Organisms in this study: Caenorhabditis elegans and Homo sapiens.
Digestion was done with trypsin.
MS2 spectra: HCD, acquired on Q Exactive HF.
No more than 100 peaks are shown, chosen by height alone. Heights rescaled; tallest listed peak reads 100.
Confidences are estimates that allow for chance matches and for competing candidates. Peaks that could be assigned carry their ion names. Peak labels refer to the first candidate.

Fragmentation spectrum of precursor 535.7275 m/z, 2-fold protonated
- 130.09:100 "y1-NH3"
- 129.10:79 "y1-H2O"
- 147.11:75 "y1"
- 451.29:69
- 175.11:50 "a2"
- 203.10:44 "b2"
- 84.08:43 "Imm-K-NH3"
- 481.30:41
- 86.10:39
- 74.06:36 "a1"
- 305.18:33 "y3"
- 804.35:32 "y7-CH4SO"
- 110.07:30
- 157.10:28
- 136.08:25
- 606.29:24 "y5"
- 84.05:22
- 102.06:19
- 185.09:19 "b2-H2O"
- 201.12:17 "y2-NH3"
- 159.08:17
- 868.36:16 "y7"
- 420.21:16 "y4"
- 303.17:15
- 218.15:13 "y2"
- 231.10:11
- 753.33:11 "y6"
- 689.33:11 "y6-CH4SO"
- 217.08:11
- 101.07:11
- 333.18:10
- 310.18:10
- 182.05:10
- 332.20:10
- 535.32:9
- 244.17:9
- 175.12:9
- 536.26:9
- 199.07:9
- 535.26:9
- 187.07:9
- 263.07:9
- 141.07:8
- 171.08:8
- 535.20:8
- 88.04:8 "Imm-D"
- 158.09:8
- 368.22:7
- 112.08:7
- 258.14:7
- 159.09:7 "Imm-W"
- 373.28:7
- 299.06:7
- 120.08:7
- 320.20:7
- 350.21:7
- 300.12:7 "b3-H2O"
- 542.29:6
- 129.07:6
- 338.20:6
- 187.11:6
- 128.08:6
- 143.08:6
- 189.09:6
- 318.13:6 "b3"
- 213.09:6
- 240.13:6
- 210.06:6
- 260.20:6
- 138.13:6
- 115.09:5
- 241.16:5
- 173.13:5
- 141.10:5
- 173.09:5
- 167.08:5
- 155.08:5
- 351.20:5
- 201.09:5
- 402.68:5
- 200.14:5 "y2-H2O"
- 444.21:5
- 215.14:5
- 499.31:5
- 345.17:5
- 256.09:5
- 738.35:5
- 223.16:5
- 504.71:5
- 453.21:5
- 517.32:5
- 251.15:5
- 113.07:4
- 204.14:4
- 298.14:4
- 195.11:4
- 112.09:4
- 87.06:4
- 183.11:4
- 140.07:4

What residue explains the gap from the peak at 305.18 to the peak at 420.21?
The gap amounts to 115.03; the matching residue is aspartate (D) at residue mass 115.03.

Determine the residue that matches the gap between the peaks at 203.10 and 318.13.
Delta = 115.03; match: aspartate (D) (residue mass 115.03).

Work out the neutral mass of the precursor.
(m/z − 1.00728) × 2 = 1069.440 Da.

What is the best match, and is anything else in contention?
* TTDM[+15.9949]WDSAK: high

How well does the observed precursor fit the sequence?
The deviation from the calculated m/z of 535.7266 is +1.7 ppm.

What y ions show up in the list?
y1, y2, y3, y4, y5, y6 and y7.

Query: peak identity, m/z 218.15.
Assignment for m/z 218.15: y2, i.e. the last 2 residues (AK), charge 1+.